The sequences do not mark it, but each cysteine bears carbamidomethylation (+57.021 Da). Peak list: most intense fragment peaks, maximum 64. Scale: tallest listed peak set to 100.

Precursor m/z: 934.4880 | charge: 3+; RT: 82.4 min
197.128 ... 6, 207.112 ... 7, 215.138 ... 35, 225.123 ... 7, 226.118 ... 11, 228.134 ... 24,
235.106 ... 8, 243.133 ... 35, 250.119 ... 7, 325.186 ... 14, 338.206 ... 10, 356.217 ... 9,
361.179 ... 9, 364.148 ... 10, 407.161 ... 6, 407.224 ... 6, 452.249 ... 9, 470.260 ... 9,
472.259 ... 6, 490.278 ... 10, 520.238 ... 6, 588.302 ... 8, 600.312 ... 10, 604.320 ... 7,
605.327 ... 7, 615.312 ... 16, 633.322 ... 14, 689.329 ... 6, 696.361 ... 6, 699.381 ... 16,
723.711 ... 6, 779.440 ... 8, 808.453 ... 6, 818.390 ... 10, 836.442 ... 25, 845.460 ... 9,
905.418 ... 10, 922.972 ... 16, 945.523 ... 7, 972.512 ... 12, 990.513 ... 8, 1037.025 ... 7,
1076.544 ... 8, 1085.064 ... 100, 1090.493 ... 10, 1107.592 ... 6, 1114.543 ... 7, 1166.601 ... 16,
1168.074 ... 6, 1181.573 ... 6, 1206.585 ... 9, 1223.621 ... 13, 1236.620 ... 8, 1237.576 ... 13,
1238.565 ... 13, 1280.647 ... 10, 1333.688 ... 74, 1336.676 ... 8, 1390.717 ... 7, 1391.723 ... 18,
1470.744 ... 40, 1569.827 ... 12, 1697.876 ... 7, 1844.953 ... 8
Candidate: ELLNYPQVFQVHPEYVQLNPAFR (almost certain, 99%)
Calculated mass: 2800.4337 Da; Matched intensity: 67%; Neutral mass: 2800.442 Da; Residues the ladder does not order: E1-L2, P6-Q7, P13-E14, Y15-V16, Q17-L18, P20-R23
Peak assignments: y18 2+ at 1085.06 | y11 at 1333.69 | y12 at 1470.74 | a2 at 215.14 | b2 at 243.13 | int LN at 228.13 | y19 2+ at 1166.60 | int PQVFQV at 699.38 | y15 2+ at 922.97 | b5-H2O at 615.31 | int PQV at 325.19 | b5 at 633.32 | y20 2+ at 1223.62 | y16 2+ at 972.51 | y13 at 1569.83 | int PQ at 226.12 | b3-H2O at 338.21 | int PQVFQ at 600.31 | y4 at 490.28 | b4 at 470.26 | y7 at 845.46 | b3 at 356.22 | b4-H2O at 452.25 | y18-NH3 2+ at 1076.54 | y15 at 1844.95 | a5 at 605.33 | b2-H2O at 225.12 | y5 at 604.32 | y14 at 1697.88 | int EYVQ at 520.24 | y9 at 1107.59

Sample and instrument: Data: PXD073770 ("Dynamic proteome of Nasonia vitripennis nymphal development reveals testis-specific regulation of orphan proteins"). Derived from Nasonia vitripennis. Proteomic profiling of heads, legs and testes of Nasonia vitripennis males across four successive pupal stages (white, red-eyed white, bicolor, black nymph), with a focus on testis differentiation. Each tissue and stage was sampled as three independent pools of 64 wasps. The proteins were cleaved with trypsin. Acquisition instrument: Q Exactive HF.